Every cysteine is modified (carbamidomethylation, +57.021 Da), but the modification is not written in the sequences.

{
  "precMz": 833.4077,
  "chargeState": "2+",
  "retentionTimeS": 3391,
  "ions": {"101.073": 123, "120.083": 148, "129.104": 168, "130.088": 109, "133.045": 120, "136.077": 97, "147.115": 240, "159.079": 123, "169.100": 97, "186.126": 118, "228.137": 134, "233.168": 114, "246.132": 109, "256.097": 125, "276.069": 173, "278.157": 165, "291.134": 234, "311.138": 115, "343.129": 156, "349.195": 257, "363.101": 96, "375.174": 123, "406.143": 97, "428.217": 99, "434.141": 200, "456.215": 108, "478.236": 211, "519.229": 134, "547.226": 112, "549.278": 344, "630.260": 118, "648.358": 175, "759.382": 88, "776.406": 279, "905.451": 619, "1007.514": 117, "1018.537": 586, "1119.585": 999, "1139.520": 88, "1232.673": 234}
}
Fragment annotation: 147.115 is y1 +K, 278.157 is y2 +M, 349.195 is y3 +A, 478.236 is y4 +E, 549.278 is y5 +A, 776.406 is y7 +QV, 905.451 is y8 +E, 1018.537 is y9 +L, 1119.585 is y10 +T, 1232.673 is y11 +L, 159.079 is b2 +AS, 434.141 is b4 +DC, 547.226 is b5 +L, 129.104 is y1-H2O, 130.088 is y1-NH3, 759.382 is y7-NH3, 256.097 is b3-H2O, 630.260 is b6-H2O, 406.143 is a4, 519.229 is a5, 228.137 is internal-QV, 276.069 is internal-DC, 363.101 is internal-SDC, 375.174 is internal-CLT, 428.217 is internal-EQVA, 101.073 is immonium Q, 133.045 is immonium C(cam)
Rank 1: ASDCLTLEQVAEAMK
Confidence: confident, 99%
Modifications: only the fixed ones
Monoisotopic mass: 1664.7750 Da
Share of listed intensity explained: 78%
Bond coverage: 11 of 14
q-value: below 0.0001
Source protein: tRNA pseudouridine synthase B (truB, A0A7Z8CWX5)
Location: 209-223
Neutral mass: 1664.801 Da
Stretches of unproven order: A1-S2, D3-C4, Q9-V10

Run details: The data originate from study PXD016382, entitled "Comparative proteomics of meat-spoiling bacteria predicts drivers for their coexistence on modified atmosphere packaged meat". The digesting enzyme was trypsin. Instrument and fragmentation method: Q Exactive HF-X, HCD.